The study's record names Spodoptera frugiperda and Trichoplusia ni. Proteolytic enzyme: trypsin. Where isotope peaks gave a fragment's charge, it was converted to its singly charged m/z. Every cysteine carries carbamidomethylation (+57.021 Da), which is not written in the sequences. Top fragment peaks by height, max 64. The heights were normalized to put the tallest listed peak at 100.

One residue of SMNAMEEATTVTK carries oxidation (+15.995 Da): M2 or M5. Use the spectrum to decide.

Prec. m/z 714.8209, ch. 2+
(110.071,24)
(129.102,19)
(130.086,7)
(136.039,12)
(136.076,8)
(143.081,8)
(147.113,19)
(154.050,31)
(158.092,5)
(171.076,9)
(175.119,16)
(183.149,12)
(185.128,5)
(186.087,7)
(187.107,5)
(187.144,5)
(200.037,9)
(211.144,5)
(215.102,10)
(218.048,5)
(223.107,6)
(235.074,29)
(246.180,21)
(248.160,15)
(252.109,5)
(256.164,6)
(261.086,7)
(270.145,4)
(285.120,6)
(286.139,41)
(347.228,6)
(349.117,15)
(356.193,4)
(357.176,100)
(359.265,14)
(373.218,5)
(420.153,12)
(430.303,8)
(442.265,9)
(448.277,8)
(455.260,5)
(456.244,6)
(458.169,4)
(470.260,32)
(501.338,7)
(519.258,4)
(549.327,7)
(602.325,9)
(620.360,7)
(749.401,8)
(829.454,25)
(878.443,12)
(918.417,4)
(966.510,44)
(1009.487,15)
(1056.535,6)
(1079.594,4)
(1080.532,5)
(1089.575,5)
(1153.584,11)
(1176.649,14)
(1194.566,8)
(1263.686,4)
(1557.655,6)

The modification is assigned to M2: SM(ox)NAMEEATTVTK. Putting the modification on M2 matches b(2) at 235.074, b(3) at 349.117 and y(9) at 1009.487; putting it on M5 does not.

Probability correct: 99%
Fragment assignments: 235.074 (b(2)) | 129.102 (y(1)-H2O) | 147.113 (y(1)) | 349.117 (b(3)) | 248.160 (y(2)) | 1009.487 (y(9)) | 878.443 (y(8)) | 420.153 (b(4)) | 171.076 (b(2)-CH4SO) | 1194.566 (y(11)) | 448.277 (y(4)) | 749.401 (y(7)) | 130.086 (y(1)-NH3) | 549.327 (y(5)) | 620.360 (y(6)) | 285.120 (b(3)-CH4SO) | 347.228 (y(3)) | 1080.532 (y(10))